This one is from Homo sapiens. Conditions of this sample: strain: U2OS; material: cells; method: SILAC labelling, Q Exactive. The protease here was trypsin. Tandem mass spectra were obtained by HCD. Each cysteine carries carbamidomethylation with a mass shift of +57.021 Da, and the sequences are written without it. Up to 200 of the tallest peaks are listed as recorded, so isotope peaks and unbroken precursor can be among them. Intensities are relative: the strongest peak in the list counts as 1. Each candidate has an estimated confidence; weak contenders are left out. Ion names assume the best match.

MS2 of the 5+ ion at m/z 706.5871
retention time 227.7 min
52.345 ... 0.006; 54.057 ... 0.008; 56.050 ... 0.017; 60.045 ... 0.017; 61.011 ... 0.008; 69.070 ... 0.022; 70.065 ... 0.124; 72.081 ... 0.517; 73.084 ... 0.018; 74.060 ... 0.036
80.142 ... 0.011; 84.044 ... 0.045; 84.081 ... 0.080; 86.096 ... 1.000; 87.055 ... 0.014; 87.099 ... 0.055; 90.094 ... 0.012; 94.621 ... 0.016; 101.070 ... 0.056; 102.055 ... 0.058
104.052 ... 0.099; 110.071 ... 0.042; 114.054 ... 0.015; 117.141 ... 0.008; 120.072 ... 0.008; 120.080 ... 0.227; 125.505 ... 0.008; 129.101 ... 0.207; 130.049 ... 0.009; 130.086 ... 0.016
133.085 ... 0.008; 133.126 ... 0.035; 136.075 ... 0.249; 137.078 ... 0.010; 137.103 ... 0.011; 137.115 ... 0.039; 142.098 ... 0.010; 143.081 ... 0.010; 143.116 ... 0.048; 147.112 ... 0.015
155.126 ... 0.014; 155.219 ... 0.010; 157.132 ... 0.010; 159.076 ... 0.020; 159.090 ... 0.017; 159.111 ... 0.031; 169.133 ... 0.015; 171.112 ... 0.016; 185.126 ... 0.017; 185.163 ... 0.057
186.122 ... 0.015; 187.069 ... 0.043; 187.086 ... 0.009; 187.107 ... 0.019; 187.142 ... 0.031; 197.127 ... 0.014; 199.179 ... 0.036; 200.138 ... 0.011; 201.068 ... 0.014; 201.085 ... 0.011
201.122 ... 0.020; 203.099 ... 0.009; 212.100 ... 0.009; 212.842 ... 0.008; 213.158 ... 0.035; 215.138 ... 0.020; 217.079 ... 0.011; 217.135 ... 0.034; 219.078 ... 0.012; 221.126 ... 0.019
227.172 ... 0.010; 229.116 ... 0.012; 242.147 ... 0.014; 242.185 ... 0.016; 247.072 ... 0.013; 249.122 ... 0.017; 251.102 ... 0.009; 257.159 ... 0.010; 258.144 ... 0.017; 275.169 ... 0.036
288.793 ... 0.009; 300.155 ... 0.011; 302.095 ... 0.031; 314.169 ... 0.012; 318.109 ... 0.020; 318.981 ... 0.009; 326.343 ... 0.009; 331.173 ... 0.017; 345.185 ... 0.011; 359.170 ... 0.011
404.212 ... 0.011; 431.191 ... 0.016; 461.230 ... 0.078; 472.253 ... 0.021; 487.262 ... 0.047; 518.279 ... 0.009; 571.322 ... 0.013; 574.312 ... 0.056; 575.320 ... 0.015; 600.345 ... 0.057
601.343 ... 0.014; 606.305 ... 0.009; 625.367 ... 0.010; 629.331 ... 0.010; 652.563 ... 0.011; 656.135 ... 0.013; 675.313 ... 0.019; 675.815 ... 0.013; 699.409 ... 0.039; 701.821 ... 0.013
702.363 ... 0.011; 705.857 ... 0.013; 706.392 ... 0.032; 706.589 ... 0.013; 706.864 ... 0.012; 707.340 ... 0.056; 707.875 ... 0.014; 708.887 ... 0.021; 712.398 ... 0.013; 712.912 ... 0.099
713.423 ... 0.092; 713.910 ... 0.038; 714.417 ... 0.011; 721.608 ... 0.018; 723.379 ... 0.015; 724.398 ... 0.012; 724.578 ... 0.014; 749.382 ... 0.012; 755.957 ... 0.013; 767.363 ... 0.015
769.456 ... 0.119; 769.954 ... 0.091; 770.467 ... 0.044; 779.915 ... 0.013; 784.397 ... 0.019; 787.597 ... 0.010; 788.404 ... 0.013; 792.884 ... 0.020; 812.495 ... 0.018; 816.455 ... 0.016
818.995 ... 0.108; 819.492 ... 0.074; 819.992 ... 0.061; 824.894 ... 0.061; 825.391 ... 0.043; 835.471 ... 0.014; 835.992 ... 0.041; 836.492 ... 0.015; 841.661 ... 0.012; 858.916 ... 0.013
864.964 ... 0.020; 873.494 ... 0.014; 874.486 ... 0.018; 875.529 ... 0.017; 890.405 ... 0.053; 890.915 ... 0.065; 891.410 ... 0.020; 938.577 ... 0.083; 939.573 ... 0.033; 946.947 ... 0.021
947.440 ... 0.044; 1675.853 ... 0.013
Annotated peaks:
  147.112 y1 +K
  74.060 y1++
  275.169 y2 +Q
  404.212 y3 +E
  461.230 y4 +G
  574.312 y5 +I
  675.313 y11++
  767.363 y13++ +AL
  824.894 y14++ +D
  890.405 y15++ +M
  946.947 y16++ +I
  702.363 y18+++ +LV
  185.126 b2 +AL
  625.367 b6
  712.398 b7 +S
  938.577 b9 +LL
  712.912 b14++
  769.456 b15++ +L
  818.995 b16++ +V
  875.529 b17++ +I
  129.101 y1-H2O
  130.086 y1-NH3
  257.159 y2-H2O
  258.144 y2-NH3
  792.884 y14-CH4SO++
  157.132 a2
  143.116 int. LG-CO
  159.076 int. DA-CO
  171.112 int. LG
  185.163 int. LV-CO
  187.069 int. DA
  199.179 int. LL-CO
  201.122 int. SL
  212.100 int. PGG
  213.158 int. LV
  219.078 int. MD-CO
  227.172 int. LL
  242.185 int. LK
  247.072 int. MD
  251.102 int. SY
  318.109 int. MDA
  359.170 int. PGGF
  431.191 int. IMDA
  472.253 int. PGGFL
  60.045 S immonium
  70.065 P immonium
  72.081 V immonium
  84.044 E-H2O immonium
  84.081 K-NH3 immonium
  86.096 L/I immonium
  87.055 N immonium
  101.070 Q immonium
  102.055 E immonium
  104.052 M immonium
  120.080 F immonium
  136.075 Y immonium
  73.084 V immonium 13C
  87.099 L/I immonium 13C
  137.078 Y immonium 13C
  575.320 y5 13C
  675.815 y11++ 13C
  769.954 b15++ 13C
  819.492 b16++ 13C
  819.992 b16++ 13C2
  825.391 y14++ 13C
  890.915 y15++ 13C
  891.410 y15++ 13C2
  939.573 b9 13C
Candidates:
1) ALRNLGSLLKPGGFLVIMDALKSSYYM(+15.99)IGEQK | 90%
Modified residues: oxidation on M27
Precursor error: +3.0 ppm
Share of listed intensity explained: 73%
Backbone bonds with an ion: 16 of 31
Order taken from the database: A1-L2, R3-G6, K10-F14, A20-L21, K22-M27